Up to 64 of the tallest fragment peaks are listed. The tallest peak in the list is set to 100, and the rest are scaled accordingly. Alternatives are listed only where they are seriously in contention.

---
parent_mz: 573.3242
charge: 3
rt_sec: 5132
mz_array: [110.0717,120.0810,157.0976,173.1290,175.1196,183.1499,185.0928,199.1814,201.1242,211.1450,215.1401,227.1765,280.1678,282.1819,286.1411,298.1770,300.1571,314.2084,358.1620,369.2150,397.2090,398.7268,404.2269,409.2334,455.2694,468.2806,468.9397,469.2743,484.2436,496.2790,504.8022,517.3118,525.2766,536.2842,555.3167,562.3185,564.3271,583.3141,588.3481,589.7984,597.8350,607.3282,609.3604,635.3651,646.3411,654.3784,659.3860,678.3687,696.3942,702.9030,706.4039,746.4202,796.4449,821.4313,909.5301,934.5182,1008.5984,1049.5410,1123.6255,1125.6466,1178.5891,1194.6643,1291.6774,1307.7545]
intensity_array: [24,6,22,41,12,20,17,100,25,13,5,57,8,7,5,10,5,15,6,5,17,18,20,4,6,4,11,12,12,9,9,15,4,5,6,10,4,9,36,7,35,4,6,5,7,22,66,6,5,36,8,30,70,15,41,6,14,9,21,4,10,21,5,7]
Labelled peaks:
- 175.1196: y1 +R
- 564.3271: y4 +FNK
- 635.3651: y5 +A
- 706.4039: y6 +A
- 821.4313: y7 +D
- 934.5182: y8 +I
- 1049.5410: y9 +D
- 525.2766: y9^2+
- 1178.5891: y10 +E
- 589.7984: y10^2+
- 1291.6774: y11 +L
- 646.3411: y11^2+
- 201.1242: b2 +SI
- 314.2084: b3 +L
- 173.1290: a2
- 120.0810: imm. F
Peptide call: SILLLEDIDAAFNKR
Est. probability: 99%
Other candidates: n/a
Modified residues: none; Calculated monoisotopic mass: 1716.9410 Da; Precursor mass error: +5.7 ppm; Taxon: Saccharomyces cerevisiae; Neutral mass: 1716.951 Da

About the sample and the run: Taxonomy: Saccharomyces cerevisiae. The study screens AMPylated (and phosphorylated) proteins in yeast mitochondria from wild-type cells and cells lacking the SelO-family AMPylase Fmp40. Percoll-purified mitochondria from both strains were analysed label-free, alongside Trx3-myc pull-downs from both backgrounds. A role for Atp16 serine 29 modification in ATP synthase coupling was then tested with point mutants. Conditions of this sample: material: mitochondria; genotype: wild type; method: Orbitrap Exploris 480, DDA positive mode. The enzyme used for digestion was trypsin. Fragmentation: HCD.